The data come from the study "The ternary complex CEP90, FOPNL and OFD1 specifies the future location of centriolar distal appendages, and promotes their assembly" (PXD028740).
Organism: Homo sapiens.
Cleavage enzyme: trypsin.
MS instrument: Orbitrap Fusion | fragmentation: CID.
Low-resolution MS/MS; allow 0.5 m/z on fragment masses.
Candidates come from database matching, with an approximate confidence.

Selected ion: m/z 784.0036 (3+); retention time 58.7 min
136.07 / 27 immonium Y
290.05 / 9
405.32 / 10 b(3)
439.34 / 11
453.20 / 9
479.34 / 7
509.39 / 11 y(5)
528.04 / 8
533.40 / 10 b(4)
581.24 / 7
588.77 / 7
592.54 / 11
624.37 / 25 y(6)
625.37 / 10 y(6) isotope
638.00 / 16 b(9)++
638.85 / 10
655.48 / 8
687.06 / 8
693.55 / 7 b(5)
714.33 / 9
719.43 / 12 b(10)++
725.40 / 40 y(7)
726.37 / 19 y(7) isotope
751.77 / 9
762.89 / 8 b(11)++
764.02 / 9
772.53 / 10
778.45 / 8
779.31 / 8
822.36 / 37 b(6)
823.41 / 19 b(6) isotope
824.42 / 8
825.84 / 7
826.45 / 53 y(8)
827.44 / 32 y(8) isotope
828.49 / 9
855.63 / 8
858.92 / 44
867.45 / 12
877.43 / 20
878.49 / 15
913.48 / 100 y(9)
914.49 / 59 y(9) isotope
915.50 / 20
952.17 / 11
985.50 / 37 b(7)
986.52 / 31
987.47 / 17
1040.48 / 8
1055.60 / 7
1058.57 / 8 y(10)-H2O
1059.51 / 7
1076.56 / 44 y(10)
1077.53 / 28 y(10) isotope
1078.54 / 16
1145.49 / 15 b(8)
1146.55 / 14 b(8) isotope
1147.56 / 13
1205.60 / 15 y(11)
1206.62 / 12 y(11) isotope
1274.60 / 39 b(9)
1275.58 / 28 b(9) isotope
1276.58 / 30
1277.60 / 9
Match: KIYQC[+57.0215]EYC[+57.0215]EYSTTDASGFK (very high, 99%)
PTMs: carbamidomethylation on C5 and carbamidomethylation on C8
Molecular formula: C102H148N24O36S2
From protein: Zinc finger protein 711 (ZNF711, Q9Y462)
Residues: 702-720
Taxon: Homo sapiens